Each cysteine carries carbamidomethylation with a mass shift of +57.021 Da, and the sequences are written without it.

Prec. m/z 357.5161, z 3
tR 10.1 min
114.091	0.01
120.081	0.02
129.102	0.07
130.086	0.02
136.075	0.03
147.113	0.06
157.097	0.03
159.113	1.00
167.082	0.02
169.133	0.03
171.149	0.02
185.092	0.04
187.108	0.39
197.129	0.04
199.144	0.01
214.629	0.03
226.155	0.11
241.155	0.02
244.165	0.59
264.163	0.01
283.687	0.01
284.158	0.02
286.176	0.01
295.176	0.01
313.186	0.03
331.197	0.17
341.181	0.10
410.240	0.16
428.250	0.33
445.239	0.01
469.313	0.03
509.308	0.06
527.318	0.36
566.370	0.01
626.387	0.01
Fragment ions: 129.102 (y1-H2O) | 130.086 (y1-NH3) | 147.113 (y1) | 157.097 (y3-H2O(2+)) | 167.082 (int PS-H2O) | 169.133 (int VP-CO) | 185.092 (int PS) | 197.129 (int VP) | 214.629 (y4(2+)) | 226.155 (y2-H2O) | 244.165 (y2) | 264.163 (y5(2+)) | 284.158 (int VPS) | 313.186 (y3-H2O) | 331.197 (y3) | 410.240 (y4-H2O) | 428.250 (y4) | 509.308 (y5-H2O) | 527.318 (y5)
Top hit: DGEEIVPSPK, 99%
Calculated monoisotopic mass: 1069.5292 Da | Precursor mass error: -2.5 ppm | Matched intensity: 56% | Bond coverage: 5 of 9 | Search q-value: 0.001 | Protein: Titin (TTN, Q8WZ42) | Position in protein: 12624-12633 | Precursor neutral mass: 1069.526 Da

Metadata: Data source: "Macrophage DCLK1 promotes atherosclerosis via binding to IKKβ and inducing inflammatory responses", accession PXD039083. This one is from Homo sapiens. Sample details: strain: HEK293T; material: cell lysate immunoprecipitate; genotype: Flag-DCLK1 overexpression; extract: co-immunoprecipitation. Proteolytic enzyme: trypsin. The peptide ions were fragmented by HCD; the mass spectrometer was Q Exactive Plus.